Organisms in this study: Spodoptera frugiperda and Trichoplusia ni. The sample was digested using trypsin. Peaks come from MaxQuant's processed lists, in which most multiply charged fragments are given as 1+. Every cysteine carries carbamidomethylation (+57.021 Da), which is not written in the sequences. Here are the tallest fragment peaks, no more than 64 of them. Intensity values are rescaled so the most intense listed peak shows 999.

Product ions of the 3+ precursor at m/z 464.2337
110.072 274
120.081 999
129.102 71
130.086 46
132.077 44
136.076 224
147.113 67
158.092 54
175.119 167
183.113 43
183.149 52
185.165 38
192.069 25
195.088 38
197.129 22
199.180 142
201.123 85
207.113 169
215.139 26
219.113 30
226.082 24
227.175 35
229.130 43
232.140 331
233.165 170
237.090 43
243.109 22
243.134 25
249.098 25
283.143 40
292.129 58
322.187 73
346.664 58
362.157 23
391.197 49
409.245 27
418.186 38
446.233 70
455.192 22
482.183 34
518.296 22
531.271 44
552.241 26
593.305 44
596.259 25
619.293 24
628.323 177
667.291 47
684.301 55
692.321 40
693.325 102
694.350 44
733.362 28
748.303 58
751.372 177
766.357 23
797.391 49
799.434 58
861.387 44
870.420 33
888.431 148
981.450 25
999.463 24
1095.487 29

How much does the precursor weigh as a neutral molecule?
The calculation (m/z − 1.00728) × 3 returns 1389.679 Da.

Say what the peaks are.
y1: 175.119
y2: 232.140
y4: 446.233
y5: 593.305
y6: 694.350
y7: 751.372
y8: 888.431
y1-NH3: 158.092
y7-H2O: 733.362
y8-H2O: 870.420
y9-NH3: 999.463
a2: 233.165
internal-HG: 195.088
internal-NQ: 243.109
Imm-H: 110.072
Imm-F: 120.081

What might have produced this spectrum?
FLNQHGTFVDGR, 0.99